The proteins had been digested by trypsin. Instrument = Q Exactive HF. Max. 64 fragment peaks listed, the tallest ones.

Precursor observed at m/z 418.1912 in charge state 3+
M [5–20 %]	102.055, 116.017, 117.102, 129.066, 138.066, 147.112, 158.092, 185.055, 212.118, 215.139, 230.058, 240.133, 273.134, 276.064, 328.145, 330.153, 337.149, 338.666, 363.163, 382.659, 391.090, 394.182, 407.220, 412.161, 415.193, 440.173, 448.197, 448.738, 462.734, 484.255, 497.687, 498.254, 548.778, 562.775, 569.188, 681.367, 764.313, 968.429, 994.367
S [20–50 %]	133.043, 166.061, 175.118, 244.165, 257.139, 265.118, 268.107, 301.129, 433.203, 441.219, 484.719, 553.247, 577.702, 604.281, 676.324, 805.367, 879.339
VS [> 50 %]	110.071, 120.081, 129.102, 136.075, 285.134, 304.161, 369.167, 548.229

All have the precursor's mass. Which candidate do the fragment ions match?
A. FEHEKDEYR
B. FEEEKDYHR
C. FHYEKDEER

It's C: FHYEKDEER. The number of matched b and y ions is 2 for A, 2 for B and 12 for C.

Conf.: very strong, 99%
Assigned peaks: 175.118 y1, 304.161 y2, 433.203 y3, 548.229 y4, 676.324 y5, 338.666 y5^2+, 805.367 y6, 968.429 y7, 484.719 y7^2+, 553.247 y8^2+, 369.167 y8^3+, 285.134 b2, 448.197 b3, 158.092 y1-NH3, 415.193 y3-H2O, 330.153 y5-NH3^2+, 394.182 y6-H2O^2+, 257.139 a2, 273.134 int. HY-CO, 301.129 int. HY, 102.055 immonium E, 110.071 immonium H, 120.081 immonium F, 136.075 immonium Y